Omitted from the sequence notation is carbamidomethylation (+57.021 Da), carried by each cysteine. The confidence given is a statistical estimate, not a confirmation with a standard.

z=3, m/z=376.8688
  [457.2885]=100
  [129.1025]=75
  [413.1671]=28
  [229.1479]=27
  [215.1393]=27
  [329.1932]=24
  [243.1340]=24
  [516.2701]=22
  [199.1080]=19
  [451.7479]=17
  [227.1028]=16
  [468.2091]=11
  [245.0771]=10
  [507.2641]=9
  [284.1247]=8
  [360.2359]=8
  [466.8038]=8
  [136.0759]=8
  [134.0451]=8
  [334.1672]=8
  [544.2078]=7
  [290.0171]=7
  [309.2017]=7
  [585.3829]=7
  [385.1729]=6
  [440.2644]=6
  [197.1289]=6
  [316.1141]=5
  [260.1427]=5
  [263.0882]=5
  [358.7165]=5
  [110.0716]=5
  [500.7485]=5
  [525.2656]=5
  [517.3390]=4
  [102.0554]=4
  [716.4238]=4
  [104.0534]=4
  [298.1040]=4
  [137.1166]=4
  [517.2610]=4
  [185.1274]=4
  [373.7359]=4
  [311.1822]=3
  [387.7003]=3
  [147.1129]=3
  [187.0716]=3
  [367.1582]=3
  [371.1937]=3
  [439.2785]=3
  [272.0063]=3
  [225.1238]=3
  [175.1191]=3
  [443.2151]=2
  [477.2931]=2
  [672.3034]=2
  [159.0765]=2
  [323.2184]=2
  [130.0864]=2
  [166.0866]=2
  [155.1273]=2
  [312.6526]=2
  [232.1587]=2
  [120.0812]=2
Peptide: PEGEMKPGRK
Probability correct: 0.99
Not ruled out: nothing close
Elemental formula: C47H81N15O15S
Theoretical neutral mass: 1127.5757 Da
Intensity explained: 65%
Bond coverage: 8 of 9
Measured neutral mass: 1127.585 Da
Order taken from the database: G8-R9
Fragment annotation: 102.0554 = imm(E) | 104.0534 = imm(M) | 129.1025 = y1-H2O+ | 130.0864 = y1-NH3+ | 147.1129 = y1+ | 159.0765 = internal-EG-CO | 187.0716 = internal-EG | 199.1080 = a2+ | 227.1028 = b2+ | 229.1479 = y4++ | 260.1427 = internal-MK | 284.1247 = b3+ | 298.1040 = internal-EGE-H2O | 311.1822 = internal-PGR | 316.1141 = internal-EGE | 358.7165 = y6++ | 360.2359 = y3+ | 371.1937 = p-NH3+++ | 385.1729 = a4+ | 413.1671 = b4+ | 439.2785 = y4-H2O+ | 440.2644 = y4-NH3+ | 451.7479 = y8++ | 457.2885 = y4+ | 507.2641 = y9-H2O++ | 516.2701 = y9++ | 544.2078 = b5+ | 585.3829 = y5+ | 672.3034 = b6+ | 716.4238 = y6+

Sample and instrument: This sample is of Homo sapiens origin. Sample details: material: prostate tissue, FFPE radical prostatectomy; extract: whole cell protein extract, FASP digest; method: super-SILAC spike-in, SAX fractionation, Q Exactive. Fragmentation mode: HCD.